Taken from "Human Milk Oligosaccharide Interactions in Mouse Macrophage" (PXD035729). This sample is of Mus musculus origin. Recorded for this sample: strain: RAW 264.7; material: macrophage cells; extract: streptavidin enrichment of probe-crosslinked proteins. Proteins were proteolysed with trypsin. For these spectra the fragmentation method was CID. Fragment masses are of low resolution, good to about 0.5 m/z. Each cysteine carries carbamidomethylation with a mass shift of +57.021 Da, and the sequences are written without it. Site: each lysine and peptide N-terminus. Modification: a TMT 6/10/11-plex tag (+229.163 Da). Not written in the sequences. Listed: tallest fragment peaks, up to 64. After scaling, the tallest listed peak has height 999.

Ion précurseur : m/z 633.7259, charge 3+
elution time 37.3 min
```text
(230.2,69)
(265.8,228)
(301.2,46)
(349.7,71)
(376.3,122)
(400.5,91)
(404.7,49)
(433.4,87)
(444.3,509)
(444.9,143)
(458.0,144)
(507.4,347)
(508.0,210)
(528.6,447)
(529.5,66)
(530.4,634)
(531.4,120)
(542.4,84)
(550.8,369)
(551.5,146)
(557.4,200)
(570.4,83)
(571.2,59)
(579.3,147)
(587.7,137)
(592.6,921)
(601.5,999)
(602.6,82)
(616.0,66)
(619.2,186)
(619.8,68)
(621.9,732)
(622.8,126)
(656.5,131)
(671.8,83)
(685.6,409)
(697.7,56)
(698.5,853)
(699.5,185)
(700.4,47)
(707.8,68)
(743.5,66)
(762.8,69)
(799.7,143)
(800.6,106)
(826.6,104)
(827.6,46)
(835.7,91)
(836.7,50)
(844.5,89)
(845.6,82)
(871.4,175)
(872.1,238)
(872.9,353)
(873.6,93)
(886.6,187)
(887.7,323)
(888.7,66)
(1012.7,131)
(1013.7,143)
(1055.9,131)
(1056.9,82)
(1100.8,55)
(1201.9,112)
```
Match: KAAGGAVSTPAPGK (more likely than not, 80%); AAGGAVSTPAPGKK (less likely, 15%)
Peak labels (top candidate): 265.8 (y3²⁺) | 301.2 (y4²⁺) | 349.7 (y5²⁺) | 376.3 (y1) | 400.5 (y6²⁺) | 433.4 (y2) | 444.3 (y7²⁺) | 458.0 (b6²⁺) | 507.4 (b7²⁺) | 530.4 (y3) | 531.4 (y3 iso1) | 550.8 (b8²⁺) | 557.4 (y10²⁺) | 592.6 (b9-H2O²⁺) | 601.5 (y4 or b9²⁺) | 685.6 (b11²⁺) | 698.5 (y5) | 699.5 (y5 iso1) | 762.8 (b13²⁺) | 826.6 (b5-NH3) | 827.6 (b5-NH3 iso1) | 886.6 (y7) | 1013.7 (b7) | 1100.8 (b8) | 1201.9 (b9)